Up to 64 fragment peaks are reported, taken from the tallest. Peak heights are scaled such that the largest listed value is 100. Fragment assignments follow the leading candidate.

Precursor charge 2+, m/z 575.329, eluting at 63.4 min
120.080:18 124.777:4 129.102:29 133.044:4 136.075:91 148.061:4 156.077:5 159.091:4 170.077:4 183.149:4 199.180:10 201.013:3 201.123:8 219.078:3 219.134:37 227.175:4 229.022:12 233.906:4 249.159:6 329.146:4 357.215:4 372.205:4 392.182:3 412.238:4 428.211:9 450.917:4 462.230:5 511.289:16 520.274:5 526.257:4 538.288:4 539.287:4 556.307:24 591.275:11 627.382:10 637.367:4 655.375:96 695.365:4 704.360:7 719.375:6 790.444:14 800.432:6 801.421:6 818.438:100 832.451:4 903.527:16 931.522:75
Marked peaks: {"219.13": "y2 +LS", "357.22": "b3 +KVE", "556.31": "b5 +AQ", "655.38": "b6 +V", "818.44": "b7 +Y", "931.52": "b8 +I", "201.12": "y2-H2O", "637.37": "b6-H2O", "800.43": "b7-H2O", "627.38": "a6", "790.44": "a7", "903.53": "a8", "199.18": "internal-IL-CO", "227.18": "internal-IL", "329.15": "internal-EAQ", "428.21": "internal-VEAQ", "462.23": "internal-AQVY", "136.08": "immonium Y"}
Peptide: KVEAQVYILS (0.99)
Modified residues: none; Molecular formula: C53H88N12O16; Monoisotopic mass: 1148.6441 Da; Bonds covered: 5 of 9; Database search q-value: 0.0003; Protein's organism: Homo sapiens; Measured neutral mass: 1148.643 Da; Residues the ladder does not order: K1-E3, A4-Q5, L9-S10

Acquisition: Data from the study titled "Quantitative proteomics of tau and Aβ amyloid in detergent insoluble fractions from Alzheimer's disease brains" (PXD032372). Sample species: Homo sapiens. The proteins underwent Lys-N digestion. Spectra from Orbitrap Eclipse, fragmentation method HCD.